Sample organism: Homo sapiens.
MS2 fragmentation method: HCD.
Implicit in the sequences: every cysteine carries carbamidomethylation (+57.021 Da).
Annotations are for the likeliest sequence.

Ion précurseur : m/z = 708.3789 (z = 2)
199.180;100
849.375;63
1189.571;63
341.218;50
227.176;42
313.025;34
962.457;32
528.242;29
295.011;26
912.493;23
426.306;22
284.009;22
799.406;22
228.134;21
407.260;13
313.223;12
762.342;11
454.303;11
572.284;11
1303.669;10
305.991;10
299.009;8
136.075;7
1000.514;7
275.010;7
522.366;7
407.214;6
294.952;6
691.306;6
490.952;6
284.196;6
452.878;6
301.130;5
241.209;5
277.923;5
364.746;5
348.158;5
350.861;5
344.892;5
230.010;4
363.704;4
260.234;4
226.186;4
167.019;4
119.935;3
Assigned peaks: y5 (528.242) | y6 (691.306) | y7 (762.342) | y8 (849.375) | y9 (962.457) | b2 (227.176) | b3 (284.196) | b4 (341.218) | b5 (454.303) | a2 (199.180) | a4 (313.223) | a5 (426.306) | int(LGG) (228.134) | int(YH) (301.130) | imm. Y (136.075)
Leading candidate: ILGGLLSAYHLSGD, probability 99%
Modified residues: none; Formula: C64H102N16O20; Calculated mass: 1414.7456 Da; Precursor mass error: -1.7 ppm; Explained intensity: 55%; Protein's organism: Homo sapiens; Order not fixed by the main ion series: H10-D14